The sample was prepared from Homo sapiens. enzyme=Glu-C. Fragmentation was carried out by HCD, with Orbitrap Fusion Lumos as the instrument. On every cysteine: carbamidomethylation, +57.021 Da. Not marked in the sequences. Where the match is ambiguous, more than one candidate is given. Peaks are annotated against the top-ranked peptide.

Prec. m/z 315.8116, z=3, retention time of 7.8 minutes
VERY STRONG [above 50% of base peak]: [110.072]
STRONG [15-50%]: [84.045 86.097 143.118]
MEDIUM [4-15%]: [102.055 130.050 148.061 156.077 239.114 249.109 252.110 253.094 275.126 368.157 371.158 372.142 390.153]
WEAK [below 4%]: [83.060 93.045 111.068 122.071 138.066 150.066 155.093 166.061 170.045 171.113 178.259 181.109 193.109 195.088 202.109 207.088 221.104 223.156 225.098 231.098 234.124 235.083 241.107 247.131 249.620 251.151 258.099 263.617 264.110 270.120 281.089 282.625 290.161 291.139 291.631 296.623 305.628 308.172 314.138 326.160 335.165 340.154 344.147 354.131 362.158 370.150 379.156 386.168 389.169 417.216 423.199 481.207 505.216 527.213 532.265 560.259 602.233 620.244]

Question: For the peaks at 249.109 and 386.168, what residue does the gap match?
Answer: A difference of 137.059 is observed; it matches histidine (H), residue mass 137.059.

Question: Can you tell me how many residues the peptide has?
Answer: The peptide is 8 residues long.

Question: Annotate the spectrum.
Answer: 84.045 is immonium E-H2O, 86.097 is immonium L/I, 102.055 is immonium E, 110.072 is immonium H, 130.050 is y1-H2O, 143.118 is a2, 148.061 is y1, 171.113 is b2, 221.104 is int(HT-H2O), 223.156 is int(LH-CO), 225.098 is int(HN[Deamidated]-CO), 231.098 is y2-H2O, 239.114 is int(HT), 247.131 is int(HH-CO), 249.109 is y2, 251.151 is int(LH), 253.094 is int(HN[Deamidated]), 275.126 is int(HH), 290.161 is b3-H2O, 308.172 is b3, 340.154 is b6-H2O++, 368.157 is y3-H2O, 379.156 is y6-H2O++, 386.168 is y3, 390.153 is int(HN[Deamidated]H), 423.199 is b4, 505.216 is y4-H2O, 527.213 is int(HN[Deamidated]HH), 532.265 is a5, 560.259 is b5, 620.244 is y5-H2O

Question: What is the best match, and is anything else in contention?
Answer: GLHN[Deamidated]HHTE
Match confidence: 99%

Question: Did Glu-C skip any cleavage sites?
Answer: No site was missed.

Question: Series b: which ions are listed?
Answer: b2, b3, b4 and b5.

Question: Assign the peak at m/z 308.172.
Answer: m/z 308.172 is b3: the first 3 residues (GLH), charge 1+.